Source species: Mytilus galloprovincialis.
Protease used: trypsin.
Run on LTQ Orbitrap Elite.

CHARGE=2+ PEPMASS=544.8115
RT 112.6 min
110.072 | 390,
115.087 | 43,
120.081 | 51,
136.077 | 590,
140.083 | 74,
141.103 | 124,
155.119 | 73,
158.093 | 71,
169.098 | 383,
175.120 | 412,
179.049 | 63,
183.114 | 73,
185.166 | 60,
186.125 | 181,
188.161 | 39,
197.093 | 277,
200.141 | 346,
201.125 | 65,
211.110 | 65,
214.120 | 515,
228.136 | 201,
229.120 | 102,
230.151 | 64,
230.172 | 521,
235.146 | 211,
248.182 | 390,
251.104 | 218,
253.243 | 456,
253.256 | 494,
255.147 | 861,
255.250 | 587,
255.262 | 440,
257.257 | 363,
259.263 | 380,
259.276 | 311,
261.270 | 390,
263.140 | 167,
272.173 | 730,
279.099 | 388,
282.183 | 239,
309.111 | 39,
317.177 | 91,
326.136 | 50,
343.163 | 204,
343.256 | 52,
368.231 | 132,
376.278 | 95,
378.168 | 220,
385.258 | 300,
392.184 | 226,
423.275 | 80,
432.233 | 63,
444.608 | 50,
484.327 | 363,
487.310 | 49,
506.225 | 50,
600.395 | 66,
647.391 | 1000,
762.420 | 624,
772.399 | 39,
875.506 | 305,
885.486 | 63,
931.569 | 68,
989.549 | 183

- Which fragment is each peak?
  y1 +R 175.120, y2 +P 272.173, y3 +I 385.258, y4 +V 484.327, y5 +Y 647.391, y6 +D 762.420, y7 +L 875.506, y8 +N 989.549, b2 +VN 214.120, y1-17 158.093, y2-17 255.147, y3-17 368.231, b2-17 197.093, a2 186.125, internal-NL-28 200.141, internal-LD-28 201.125, internal-NL 228.136, internal-LD 229.120, internal-YV-28 235.146, internal-DY-28 251.104, internal-YV 263.140, internal-DY 279.099, internal-NLD 343.163, internal-DYV 378.168, internal-LDY 392.184, internal-NLDY 506.225, Y immonium 136.077

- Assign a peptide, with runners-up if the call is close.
  VNLDYVIPR
Conf.: firm, 99%

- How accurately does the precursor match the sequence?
  Calc. m/z 544.8086, error +5.4 ppm.